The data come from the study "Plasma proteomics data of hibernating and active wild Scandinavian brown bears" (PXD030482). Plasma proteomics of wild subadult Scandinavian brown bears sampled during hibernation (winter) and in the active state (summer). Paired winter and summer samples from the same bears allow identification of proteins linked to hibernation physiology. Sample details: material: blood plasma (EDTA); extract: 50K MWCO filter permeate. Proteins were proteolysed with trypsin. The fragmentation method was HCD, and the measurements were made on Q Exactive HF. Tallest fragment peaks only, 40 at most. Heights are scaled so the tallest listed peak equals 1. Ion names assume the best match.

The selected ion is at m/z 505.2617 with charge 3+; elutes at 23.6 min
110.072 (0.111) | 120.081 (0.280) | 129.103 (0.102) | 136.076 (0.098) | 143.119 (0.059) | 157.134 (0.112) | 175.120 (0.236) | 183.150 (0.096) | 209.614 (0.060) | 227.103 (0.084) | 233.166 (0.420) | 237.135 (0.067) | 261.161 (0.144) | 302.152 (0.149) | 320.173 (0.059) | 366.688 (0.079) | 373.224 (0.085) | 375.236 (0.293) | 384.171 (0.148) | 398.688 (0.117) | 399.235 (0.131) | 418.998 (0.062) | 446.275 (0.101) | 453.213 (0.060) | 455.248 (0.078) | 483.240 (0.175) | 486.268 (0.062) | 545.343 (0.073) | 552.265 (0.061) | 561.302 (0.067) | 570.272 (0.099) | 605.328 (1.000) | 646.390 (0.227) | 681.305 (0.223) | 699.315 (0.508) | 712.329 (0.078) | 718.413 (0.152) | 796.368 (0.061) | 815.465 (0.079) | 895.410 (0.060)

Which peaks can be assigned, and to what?
y1 (175.120); y3 (375.236); y5 (605.328); y6 (718.413); y7 (815.465); b3 (384.171); b4 (483.240); b5 (570.272); b6 (699.315); b7 (796.368); b7 2+ (398.688); y4-H2O (486.268); y7-H2O 2+ (399.235); b3-CH4SO (320.173); b5-H2O (552.265); b6-H2O (681.305); a4 (455.248); int(EP) (227.103); int(VH) (237.135); int(HVSE) (453.213); Imm-H (110.072)

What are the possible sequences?
1. M[Oxidation]VHVSEPLTETVR (confident)

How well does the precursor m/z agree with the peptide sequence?
m/z (calc) = 505.2608; error = +1.7 ppm.

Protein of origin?
Alpha-2-macroglobulin (A2M, A0A452R4E0, Ursus americanus), residues 728 to 740 (shared; other genes: 2).